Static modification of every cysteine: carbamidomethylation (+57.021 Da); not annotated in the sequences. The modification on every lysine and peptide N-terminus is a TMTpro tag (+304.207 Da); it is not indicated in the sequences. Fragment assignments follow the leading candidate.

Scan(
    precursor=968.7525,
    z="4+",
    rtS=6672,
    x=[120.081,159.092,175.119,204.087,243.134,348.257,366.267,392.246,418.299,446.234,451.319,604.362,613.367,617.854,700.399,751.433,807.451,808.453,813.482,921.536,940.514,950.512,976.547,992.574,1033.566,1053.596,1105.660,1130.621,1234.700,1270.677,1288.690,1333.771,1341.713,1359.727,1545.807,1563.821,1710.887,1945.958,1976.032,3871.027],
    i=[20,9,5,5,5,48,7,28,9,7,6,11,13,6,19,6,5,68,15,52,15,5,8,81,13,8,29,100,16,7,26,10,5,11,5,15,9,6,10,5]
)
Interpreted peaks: 175.119 is y1 +R; 613.367 is y5; 700.399 is y6 +S; 813.482 is y7 +L; 976.547 is y8 +Y; 1033.566 is y9 +G; 1130.621 is y10 +P; 1288.690 is y12 +GT; 1359.727 is y13 +A; 1563.821 is y15 +GF; 1710.887 is y16 +F; 418.299 is b1 +L; 604.362 is b3 +AD; 751.433 is b4 +F; 808.453 is b5 +G; 921.536 is b6 +L; 992.574 is b7 +A; 1105.660 is b8 +I; 1234.700 is b9 +E; 1333.771 is b10 +V; 1976.032 is b16; 1270.677 is y12-H2O; 1341.713 is y13-H2O; 1545.807 is y15-H2O; 243.134 is int IE; 120.081 is imm. F; 159.092 is imm. W
Best hit: LADFGLAIEVEGEQQAWFGFAGTPGYLSPEVLR
Estimated confidence: confident
Formula: C174[13C]7H268N40[15N]2O52; Theoretical neutral mass: 3870.9793 Da; Error: +0.4 ppm; Intensity explained: 79%; Backbone bonds with an ion: 21 of 32; From protein: Calcium/calmodulin-dependent protein kinase type II subunit alpha (Camk2a, P11275); Residues: 154-186

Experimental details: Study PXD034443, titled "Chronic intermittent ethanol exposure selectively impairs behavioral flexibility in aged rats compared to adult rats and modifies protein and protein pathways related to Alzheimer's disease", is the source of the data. Source organism: Rattus norvegicus. Sample conditions: material: hippocampus; time: young adult (8 weeks old at start); tmt mix: ethanol gavage and water gavage rats; fraction: 6. Digested with trypsin. The instrument was Q Exactive HF.